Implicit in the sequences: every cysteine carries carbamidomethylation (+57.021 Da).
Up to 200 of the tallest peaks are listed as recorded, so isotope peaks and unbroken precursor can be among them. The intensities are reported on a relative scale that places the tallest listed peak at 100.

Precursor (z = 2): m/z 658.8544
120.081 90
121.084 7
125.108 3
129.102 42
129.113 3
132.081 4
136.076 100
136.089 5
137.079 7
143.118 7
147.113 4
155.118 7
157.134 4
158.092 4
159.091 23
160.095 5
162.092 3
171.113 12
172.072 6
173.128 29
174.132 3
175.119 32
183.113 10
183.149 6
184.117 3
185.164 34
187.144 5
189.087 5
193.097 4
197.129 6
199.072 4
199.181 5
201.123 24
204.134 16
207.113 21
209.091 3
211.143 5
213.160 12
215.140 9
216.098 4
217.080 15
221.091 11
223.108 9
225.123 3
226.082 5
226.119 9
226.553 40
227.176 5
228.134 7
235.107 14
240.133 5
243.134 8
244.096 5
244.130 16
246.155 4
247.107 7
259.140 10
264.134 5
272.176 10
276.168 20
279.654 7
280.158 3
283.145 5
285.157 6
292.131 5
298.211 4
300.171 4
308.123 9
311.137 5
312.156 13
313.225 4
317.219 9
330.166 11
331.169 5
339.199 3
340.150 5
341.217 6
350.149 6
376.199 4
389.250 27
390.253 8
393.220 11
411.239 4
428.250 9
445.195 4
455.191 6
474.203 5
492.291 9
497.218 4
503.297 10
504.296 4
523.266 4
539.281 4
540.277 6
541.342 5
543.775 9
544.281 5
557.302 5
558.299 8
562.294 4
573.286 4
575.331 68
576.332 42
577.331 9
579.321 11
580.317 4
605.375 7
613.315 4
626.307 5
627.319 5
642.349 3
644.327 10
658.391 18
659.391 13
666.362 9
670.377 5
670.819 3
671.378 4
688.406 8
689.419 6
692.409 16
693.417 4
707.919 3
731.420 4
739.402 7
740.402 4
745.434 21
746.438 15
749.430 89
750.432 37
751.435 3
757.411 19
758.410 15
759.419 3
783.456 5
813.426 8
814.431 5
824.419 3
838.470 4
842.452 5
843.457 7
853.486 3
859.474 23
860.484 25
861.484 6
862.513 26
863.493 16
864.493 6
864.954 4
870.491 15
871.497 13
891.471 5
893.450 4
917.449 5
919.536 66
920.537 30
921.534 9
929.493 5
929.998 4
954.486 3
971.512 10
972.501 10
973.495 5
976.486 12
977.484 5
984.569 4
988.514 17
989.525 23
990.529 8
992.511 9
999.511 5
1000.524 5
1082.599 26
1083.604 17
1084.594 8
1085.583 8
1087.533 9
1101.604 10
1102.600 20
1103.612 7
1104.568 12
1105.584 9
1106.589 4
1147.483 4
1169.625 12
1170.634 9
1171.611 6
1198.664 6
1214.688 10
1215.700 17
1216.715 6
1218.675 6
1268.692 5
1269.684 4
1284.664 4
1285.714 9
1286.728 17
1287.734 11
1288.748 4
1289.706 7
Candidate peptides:
  FSYGLGSLVFAR (prob. 99%)
Modifications: none; Formula: C63H93N15O16; Monoisotopic mass: 1315.6925 Da; Error: +1.3 ppm; Explained intensity: 31%; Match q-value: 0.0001; Species: Fervidobacterium pennivorans; Termini: one end was not made by the enzyme
Peak labels: 136.08 Y immonium, 120.08 F immonium, 749.43 y7, 919.54 y9, 750.43 y7 M+1, 175.12 y1, 920.54 y9 M+1, 862.51 y8, 1082.60 y10, 207.11 a2, 1083.60 y10 M+1, 692.41 y6, 235.11 b2, 1169.63 y11, 393.22 y3, 308.12 internal SYG, 492.29 y4, 921.53 y9 M+2, 1170.63 y11 M+1, 605.38 y5, 121.08 F immonium M+1, 228.13 internal GLG, 137.08 Y immonium M+1, 455.19 b4, 158.09 y1-NH3, 731.42 y7-H2O, 693.42 y6 M+1, 376.20 y3-NH3, 246.16 y2, 751.44 y7 M+2, 129.11 R immonium

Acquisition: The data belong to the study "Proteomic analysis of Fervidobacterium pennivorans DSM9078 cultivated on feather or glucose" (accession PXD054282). Species sampled: Fervidobacterium pennivorans DSM 9078. Conditions of this sample: strain: DSM 9078; genome: CP003260. The proteins had been digested by trypsin. Acquisition instrument: Orbitrap Exploris 480.